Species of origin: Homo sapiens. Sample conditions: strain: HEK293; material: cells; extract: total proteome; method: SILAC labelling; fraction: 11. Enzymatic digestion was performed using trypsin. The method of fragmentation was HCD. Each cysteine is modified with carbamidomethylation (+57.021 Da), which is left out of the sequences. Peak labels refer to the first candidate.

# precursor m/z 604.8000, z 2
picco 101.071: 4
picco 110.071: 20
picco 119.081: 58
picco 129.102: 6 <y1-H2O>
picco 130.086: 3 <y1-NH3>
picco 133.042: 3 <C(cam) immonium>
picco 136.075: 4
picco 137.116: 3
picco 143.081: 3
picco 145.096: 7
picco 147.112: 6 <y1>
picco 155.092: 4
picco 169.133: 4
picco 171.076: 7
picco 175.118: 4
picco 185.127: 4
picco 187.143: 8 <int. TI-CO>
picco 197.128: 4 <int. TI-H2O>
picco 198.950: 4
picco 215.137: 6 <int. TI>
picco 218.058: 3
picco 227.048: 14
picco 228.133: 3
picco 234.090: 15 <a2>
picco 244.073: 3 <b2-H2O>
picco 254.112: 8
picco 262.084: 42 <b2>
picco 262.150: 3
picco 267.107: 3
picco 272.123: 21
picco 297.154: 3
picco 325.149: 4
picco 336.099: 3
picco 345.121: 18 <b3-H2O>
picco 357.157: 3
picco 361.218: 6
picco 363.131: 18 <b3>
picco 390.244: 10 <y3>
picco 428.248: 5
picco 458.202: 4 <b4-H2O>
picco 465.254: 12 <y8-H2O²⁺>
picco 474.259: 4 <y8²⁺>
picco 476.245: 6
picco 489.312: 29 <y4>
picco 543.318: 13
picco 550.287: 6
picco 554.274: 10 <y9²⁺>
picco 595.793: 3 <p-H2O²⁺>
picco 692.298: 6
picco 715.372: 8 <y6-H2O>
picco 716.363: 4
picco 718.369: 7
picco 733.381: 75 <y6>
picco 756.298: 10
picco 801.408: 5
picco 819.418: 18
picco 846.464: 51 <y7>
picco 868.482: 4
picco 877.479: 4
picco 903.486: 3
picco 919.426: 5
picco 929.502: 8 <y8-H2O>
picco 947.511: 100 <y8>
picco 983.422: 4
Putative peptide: TCTIEDVSRK [0.99]
Molecular formula: C48H85N15O19S
Calculated mass: 1207.5867 Da
Error: -1.0 ppm
Share of listed intensity explained: 60%
Protein match: E3 ubiquitin-protein ligase UHRF2 (UHRF2, Q96PU4)
Precursor neutral mass: 1207.585 Da
Stretches of unproven order: E5-D6, S8-R9